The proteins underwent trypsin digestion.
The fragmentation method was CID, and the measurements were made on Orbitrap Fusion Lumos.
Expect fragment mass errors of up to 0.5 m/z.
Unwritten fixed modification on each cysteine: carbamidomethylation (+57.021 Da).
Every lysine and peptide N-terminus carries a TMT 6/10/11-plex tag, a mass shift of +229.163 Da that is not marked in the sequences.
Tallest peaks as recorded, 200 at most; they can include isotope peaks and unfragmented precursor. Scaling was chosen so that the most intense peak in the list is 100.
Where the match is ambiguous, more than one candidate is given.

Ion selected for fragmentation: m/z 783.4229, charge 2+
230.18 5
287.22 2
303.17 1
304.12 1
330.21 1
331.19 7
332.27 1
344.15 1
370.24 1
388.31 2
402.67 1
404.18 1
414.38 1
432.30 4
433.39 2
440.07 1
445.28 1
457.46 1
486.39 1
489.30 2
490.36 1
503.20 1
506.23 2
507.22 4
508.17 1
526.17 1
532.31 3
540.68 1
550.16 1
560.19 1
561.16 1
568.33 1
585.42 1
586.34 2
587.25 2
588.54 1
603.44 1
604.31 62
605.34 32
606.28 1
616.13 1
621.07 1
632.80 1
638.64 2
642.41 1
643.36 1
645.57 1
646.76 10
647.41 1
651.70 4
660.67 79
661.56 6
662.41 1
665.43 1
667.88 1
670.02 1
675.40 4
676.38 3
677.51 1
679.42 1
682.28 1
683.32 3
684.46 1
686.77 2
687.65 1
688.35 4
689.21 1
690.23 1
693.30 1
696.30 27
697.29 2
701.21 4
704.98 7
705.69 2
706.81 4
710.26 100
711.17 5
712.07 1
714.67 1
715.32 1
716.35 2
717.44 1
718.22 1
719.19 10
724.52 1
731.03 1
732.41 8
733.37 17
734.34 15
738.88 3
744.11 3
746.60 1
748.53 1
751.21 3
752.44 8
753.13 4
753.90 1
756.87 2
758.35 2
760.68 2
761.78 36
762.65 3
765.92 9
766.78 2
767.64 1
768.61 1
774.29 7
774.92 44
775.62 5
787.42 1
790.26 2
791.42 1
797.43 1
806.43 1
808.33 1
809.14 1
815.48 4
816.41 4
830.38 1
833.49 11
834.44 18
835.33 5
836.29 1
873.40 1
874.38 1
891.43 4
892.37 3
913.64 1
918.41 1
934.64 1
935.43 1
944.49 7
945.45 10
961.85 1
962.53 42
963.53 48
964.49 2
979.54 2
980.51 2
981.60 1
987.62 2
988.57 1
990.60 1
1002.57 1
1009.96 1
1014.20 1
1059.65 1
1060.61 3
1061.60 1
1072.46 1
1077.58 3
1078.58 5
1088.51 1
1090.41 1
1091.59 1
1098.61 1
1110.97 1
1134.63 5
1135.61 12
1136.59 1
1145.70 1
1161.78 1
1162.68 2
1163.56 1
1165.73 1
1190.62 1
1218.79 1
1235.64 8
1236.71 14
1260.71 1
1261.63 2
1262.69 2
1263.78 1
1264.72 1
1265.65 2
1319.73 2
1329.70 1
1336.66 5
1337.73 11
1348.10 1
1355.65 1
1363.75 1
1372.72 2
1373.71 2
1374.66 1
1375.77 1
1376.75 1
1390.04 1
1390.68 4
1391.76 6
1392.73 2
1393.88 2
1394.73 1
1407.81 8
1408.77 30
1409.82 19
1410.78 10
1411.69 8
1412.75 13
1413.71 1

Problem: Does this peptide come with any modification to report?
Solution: Nope.

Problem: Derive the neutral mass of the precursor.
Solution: 1564.831 Da, the result of (m/z minus 1.00728) times 2.

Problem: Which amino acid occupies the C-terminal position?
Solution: Glutamate [E].

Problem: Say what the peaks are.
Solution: 675.40 y4, 732.41 y5, 833.49 y6, 962.53 y7, 1077.58 y8, 1134.63 y9, 1235.64 y10, 331.19 b1, 432.30 b2, 489.30 b3, 733.37 b5, 834.44 b6, 891.43 b7, 1319.73 b9, 660.67 b9++, 710.26 b10++, 815.48 y6-H2O, 1060.61 y8-NH3, 604.31 b4 or y3, 945.45 y7-NH3 or b8-NH3, 835.33 b6 M+1, 1061.60 y8-NH3 M+1

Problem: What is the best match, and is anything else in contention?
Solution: TTGDETGAKVE
Probability: 0.99